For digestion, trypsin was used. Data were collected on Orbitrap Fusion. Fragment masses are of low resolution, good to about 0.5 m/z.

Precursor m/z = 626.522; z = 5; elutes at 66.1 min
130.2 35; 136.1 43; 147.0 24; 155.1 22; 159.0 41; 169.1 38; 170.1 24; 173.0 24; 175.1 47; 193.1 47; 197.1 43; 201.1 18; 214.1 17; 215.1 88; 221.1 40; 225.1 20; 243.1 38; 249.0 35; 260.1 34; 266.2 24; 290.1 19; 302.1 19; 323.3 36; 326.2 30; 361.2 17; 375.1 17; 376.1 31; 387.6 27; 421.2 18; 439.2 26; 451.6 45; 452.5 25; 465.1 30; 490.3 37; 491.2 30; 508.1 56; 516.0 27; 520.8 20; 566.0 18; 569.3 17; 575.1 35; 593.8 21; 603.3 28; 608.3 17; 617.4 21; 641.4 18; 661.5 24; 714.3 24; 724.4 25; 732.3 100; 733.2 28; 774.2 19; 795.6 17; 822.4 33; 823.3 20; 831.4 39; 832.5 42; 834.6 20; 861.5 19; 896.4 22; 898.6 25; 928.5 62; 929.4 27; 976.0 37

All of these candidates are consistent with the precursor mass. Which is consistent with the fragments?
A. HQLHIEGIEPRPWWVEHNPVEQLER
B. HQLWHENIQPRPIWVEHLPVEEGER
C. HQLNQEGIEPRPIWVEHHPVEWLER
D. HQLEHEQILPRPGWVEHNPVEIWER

HQLEHEQILPRPGWVEHNPVEIWER (D). b and y ion matches: 10 for A, 8 for B, 10 for C and 17 for D.

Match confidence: 99%
Assignments: y1 175.1 | y3 490.3 | y4 603.3 | y4^2 302.1 | y5 732.3 | y6 831.4 | y7 928.5 | b2 266.2 | b5^2 323.3 | b6 774.2 | b14^2 861.5 | b16^2 976.0 | y5-H2O 714.3 | b3-H2O 361.2 | b4 or b8^2 508.1 | W immonium 159.0 | y5+i 733.2 | y7+i 929.4